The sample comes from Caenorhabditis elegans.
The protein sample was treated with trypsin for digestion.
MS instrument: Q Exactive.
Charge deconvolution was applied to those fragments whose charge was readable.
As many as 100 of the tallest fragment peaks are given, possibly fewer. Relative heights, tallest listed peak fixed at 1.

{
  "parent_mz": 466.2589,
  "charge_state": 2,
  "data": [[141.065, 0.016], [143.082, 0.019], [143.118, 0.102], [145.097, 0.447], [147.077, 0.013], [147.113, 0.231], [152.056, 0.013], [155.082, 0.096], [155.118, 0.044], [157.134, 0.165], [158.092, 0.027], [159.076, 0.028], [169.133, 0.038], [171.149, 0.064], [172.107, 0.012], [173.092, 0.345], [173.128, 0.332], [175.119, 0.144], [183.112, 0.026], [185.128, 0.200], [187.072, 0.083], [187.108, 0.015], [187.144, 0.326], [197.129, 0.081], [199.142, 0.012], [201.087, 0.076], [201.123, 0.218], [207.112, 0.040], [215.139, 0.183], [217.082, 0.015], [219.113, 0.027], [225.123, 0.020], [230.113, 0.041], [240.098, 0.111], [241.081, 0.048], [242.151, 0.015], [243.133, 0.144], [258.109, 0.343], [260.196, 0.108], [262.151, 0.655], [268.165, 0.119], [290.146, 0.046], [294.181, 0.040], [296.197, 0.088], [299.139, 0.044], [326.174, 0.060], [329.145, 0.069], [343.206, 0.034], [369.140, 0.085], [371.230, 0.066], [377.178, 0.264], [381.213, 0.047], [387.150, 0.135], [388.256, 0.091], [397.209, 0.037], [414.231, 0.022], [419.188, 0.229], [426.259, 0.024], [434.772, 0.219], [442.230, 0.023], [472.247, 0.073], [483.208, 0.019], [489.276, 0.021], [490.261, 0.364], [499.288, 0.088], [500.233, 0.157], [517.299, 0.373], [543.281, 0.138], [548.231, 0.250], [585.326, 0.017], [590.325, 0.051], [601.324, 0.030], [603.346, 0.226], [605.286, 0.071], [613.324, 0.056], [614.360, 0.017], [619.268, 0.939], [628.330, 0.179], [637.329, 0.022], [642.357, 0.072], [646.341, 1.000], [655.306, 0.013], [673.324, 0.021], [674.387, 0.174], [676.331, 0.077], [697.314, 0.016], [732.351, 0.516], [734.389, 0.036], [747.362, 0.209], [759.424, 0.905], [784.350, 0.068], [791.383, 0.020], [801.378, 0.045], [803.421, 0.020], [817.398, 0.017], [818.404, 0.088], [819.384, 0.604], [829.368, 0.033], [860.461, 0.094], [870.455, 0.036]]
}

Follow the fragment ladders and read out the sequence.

The precursor at m/z 466.2589 with charge 2+ has a neutral mass of 930.503 Da.

Starting from water plus a proton (19.018), the y series reads from the C-terminus:
y1 147.113: +128.095 = K
y2 260.196: +113.083 = L/I
y3 388.256: +128.060 = Q
y4 517.299: +129.043 = E
y5 646.341: +129.042 = E
y6 759.424: +113.083 = L/I
Step from the final y ion to the whole peptide (MH+): 172.09 = tentatively A + T, order unknown

These singly charged ions give only part of the sequence: [gap 172.09]LEEQLK. L = Leu or Ile.

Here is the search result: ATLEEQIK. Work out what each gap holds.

172.09: AT, 172.085 by calculation
Its calculated mass is 930.502 Da, and the precursor gives 930.503.

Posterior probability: 99%
Fragment assignments:
  646.341 y5
  759.424 y6
  145.097 a2
  517.299 y4
  173.092 b2
  147.113 y1
  628.330 y5-H2O
  500.233 internal-LEEQ
  387.150 internal-EEQ
  268.165 b3-H2O
  260.196 y2
  155.082 b2-H2O
  388.256 y3
  499.288 y4-H2O
  369.140 internal-EEQ-H2O
  371.230 y3-NH3
  397.209 b4-H2O